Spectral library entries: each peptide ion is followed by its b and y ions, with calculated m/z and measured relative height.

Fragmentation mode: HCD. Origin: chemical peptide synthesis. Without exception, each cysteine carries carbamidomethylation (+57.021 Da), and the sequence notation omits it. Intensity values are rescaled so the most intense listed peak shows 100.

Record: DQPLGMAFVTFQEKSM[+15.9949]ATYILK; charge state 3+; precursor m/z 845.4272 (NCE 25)
147.113; 10 y_1
244.093; 75 b_2
260.197; 6 y_2
341.146; 11 b_3
454.230; 6 b_4
511.251; 4 b_5
642.292; 3 b_6
737.884; 4 y_12 2+
788.408; 12 y_13 2+
837.942; 8 y_14 2+
911.476; 15 y_15 2+
946.995; 24 y_16 2+
1012.515; 9 y_17 2+
1041.026; 59 y_18 2+
1097.568; 17 y_19 2+
1146.094; 100 y_20 2+

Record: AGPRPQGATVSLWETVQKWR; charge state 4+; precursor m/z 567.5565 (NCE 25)
129.066; 15 b_2
175.119; 2 y_1
191.614; 1 b_4 2+
226.119; 1 b_3
240.140; 2 b_5 2+
304.169; 11 b_6 2+
309.180; 1 y_4 2+
332.680; 7 b_7 2+
361.198; 3 y_2
368.198; 24 b_8 2+
378.201; 1 y_8 3+
382.220; 4 b_4
409.238; 2 y_6 2+
415.896; 1 y_9 3+
418.722; 18 b_9 2+
444.907; 2 y_10 3+
468.257; 4 b_10 2+
473.759; 5 y_7 2+
477.930; 4 y_11 3+
479.272; 2 b_5
489.293; 2 y_3
511.612; 4 y_12 3+
511.773; 5 b_11 2+
535.291; 2 y_13 3+
554.298; 2 y_14 3+
566.799; 35 y_8 2+
568.315; 43 b_12 2+
607.331; 5 b_6
617.352; 5 y_4
623.341; 20 y_9 2+
629.336; 5 y_16 3+
661.354; 1 b_13 2+
664.353; 10 b_7
666.857; 100 y_10 2+
681.369; 5 y_17 3+
698.369; 1 b_19 3+
713.720; 67 y_18 3+
716.391; 33 y_11 2+
732.727; 28 y_19 3+
735.390; 14 b_8
766.915; 38 y_12 2+
802.433; 3 y_13 2+
817.468; 5 y_6
830.944; 9 y_14 2+
836.437; 10 b_9
935.506; 2 b_10
943.500; 1 y_16 2+
946.510; 3 y_7
1132.590; 3 y_8

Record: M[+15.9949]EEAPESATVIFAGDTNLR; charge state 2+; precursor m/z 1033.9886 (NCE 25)
277.085; 59 b_2
402.246; 8 y_3
406.128; 75 b_3
477.165; 100 b_4
503.294; 26 y_4
675.342; 43 y_6
746.379; 43 y_7
747.383; 32 y_14 2+
795.910; 11 y_15 2+
861.329; 11 b_8
893.448; 79 y_8
1006.532; 56 y_9
1061.446; 19 b_10
1105.600; 19 y_10
1174.530; 10 b_11
1206.648; 26 y_11
1277.685; 15 y_12
1493.759; 8 y_14
1590.812; 71 y_15

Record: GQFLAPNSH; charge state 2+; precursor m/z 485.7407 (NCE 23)
156.077; 22 y_1
186.087; 71 b_2
243.109; 4 y_2
333.156; 47 b_3
357.152; 5 y_3
393.201; 17 y_7 2+
446.240; 10 b_4
454.204; 79 y_4
517.277; 16 b_5
525.242; 68 y_5
638.326; 56 y_6
785.394; 100 y_7

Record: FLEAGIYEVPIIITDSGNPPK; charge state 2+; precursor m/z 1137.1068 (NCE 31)
147.113; 1 y_1
244.166; 7 y_2
261.160; 21 b_2
341.218; 48 y_3
390.202; 15 b_3
455.261; 5 y_4
461.239; 8 b_4
512.283; 7 y_5
518.261; 24 b_5
599.315; 22 y_6
626.351; 1 y_12 2+
631.345; 12 b_6
714.342; 7 y_7
740.406; 2 y_14 2+
794.408; 4 b_7
815.389; 14 y_8
923.451; 7 b_8
928.473; 15 y_9
1022.519; 4 b_9
1041.557; 10 y_10
1154.642; 3 y_11
1251.694; 100 y_12
1350.763; 15 y_13
1479.805; 13 y_14
1642.869; 24 y_15
1755.953; 2 y_16
1812.974; 3 y_17
1884.011; 1 y_18

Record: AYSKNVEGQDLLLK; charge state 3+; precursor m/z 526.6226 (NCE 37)
147.113; 81 y_1
235.108; 43 b_2
260.197; 94 y_2
322.140; 6 b_3
373.281; 51 y_3
450.235; 9 b_4
486.365; 47 y_4
564.278; 36 b_5
601.392; 54 y_5
603.293; 2 b_11 2+
628.864; 10 y_11 2+
663.346; 27 b_6
672.380; 15 y_12 2+
729.451; 13 y_6
753.912; 1 y_13 2+
786.472; 100 y_7
792.389; 4 b_7
849.410; 3 b_8
915.515; 47 y_8
1014.583; 27 y_9
1092.496; 3 b_10
1128.626; 42 y_10

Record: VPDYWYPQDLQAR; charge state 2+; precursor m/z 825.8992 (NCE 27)
175.119; 2 y_1
197.128; 4 b_2
246.156; 2 y_2
312.155; 9 b_3
374.215; 2 y_3
414.222; 1 y_7 2+
475.219; 12 b_4
487.299; 9 y_4
495.754; 2 y_8 2+
588.793; 1 y_9 2+
602.326; 2 y_5
661.298; 12 b_5
670.325; 1 y_10 2+
730.384; 3 y_6
776.365; 19 y_12 2+
824.361; 17 b_6
827.437; 100 y_7
921.414; 1 b_7
990.500; 41 y_8
1049.473; 1 b_8
1164.500; 1 b_9
1176.580; 21 y_9
1277.584; 1 b_10
1339.643; 5 y_10
1405.642; 1 b_11
1454.670; 7 y_11
1551.723; 1 y_12

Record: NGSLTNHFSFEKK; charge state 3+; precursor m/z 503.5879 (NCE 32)
147.113; 49 y_1
172.072; 25 b_2
259.104; 4 b_3
275.208; 43 y_2
461.743; 27 y_7 2+
473.235; 6 b_5
518.764; 27 y_8 2+
551.319; 7 y_4
569.288; 100 y_9 2+
625.830; 53 y_10 2+
638.351; 34 y_5
669.346; 27 y_11 2+
697.857; 48 y_12 2+
785.419; 36 y_6
922.478; 13 y_7

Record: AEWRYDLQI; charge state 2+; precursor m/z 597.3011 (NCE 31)
132.102; 22 y_1
201.087; 19 b_2
260.160; 5 y_2
411.182; 6 b_6 2+
467.725; 7 b_7 2+
543.267; 8 b_4
821.358; 100 b_6
934.442; 47 b_7
993.515; 7 y_7
1062.500; 28 b_8

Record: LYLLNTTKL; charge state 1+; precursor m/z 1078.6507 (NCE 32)
260.197; 21 y_2
277.155; 100 b_2
361.245; 14 y_3
390.239; 90 b_3
462.292; 23 y_4
503.323; 10 b_4
576.335; 40 y_5
617.366; 6 b_5
689.419; 21 y_6
718.413; 10 b_6
802.503; 13 y_7
819.461; 4 b_7
947.556; 6 b_8
965.567; 12 y_8

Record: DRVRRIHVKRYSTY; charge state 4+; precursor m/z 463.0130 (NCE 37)
182.081; 100 y_1
228.474; 5 b_5 3+
264.156; 3 b_4 2+
272.135; 4 b_2
283.129; 13 y_2
311.854; 12 b_7 3+
342.207; 4 b_5 2+
344.877; 3 b_8 3+
387.576; 3 b_9 3+
398.749; 6 b_6 2+
467.278; 9 b_7 2+
493.964; 9 b_11 3+
516.812; 4 b_8 2+
522.974; 6 b_12 3+
526.639; 17 y_12 3+
527.305; 25 b_4
556.657; 13 b_13 3+
689.325; 7 y_5
817.420; 14 y_6
916.489; 6 y_7